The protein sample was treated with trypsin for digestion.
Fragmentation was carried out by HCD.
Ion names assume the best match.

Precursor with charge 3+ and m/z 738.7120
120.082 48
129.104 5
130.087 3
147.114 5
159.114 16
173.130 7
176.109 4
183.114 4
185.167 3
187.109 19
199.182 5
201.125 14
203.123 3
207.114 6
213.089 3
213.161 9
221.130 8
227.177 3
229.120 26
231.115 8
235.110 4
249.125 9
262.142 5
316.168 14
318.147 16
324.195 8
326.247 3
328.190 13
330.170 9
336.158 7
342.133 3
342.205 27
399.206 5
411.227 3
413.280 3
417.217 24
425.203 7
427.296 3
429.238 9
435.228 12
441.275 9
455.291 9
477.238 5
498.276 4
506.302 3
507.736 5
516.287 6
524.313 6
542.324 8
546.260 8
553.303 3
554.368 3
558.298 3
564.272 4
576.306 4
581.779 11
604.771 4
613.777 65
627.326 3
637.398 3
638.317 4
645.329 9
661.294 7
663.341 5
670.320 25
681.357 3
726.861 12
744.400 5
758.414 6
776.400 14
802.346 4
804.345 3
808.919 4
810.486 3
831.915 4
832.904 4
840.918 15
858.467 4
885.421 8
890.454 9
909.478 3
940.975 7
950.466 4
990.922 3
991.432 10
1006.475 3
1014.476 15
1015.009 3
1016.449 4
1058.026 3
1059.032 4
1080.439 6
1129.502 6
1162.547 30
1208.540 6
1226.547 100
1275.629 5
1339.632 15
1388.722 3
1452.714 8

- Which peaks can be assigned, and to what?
  147.11: y1
262.14: y2
425.20: y3
553.30: y4
681.36: y5
885.42: y7
507.74: y8++
1129.50: y9
1226.55: y10
613.78: y10++
1339.63: y11
670.32: y11++
1452.71: y12
726.86: y12++
776.40: y13++
840.92: y14++
890.45: y15++
940.98: y16++
1058.03: y18++
187.11: b2
435.23: b4
663.34: b6
129.10: y1-H2O
130.09: y1-NH3
950.47: y8-CH4SO
1162.55: y10-CH4SO
1208.54: y10-H2O
581.78: y10-CH4SO++
604.77: y10-H2O++
1275.63: y11-CH4SO
638.32: y11-CH4SO++
1388.72: y12-CH4SO
808.92: y14-CH4SO++
831.92: y14-H2O++
316.17: b3-H2O
417.22: b4-H2O
516.29: b5-H2O
645.33: b6-H2O
744.40: b7-H2O
159.11: a2
173.13: internal TV-CO
183.11: internal TV-H2O
185.17: internal VL-CO
199.18: internal LL-CO
201.13: internal TV
207.11: internal SF-CO
213.09: internal PD
213.16: internal VL
221.13: internal FT-CO
227.18: internal LL
229.12: internal VE
231.12: internal FT-H2O
235.11: internal SF
249.13: internal FT
318.15: internal SFT-H2O
324.20: internal EVL-H2O
326.25: internal VLL
328.19: internal VEV
330.17: internal TVE
336.16: internal SFT
342.13: internal PDE
342.21: internal EVL
429.24: internal TVEV
441.28: internal VEVL
455.29: internal EVLL
477.24: internal FTVE
120.08: Imm-F

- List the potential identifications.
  {"VSFTVEVLLPDEGM(ox)QKYDK": 0.99}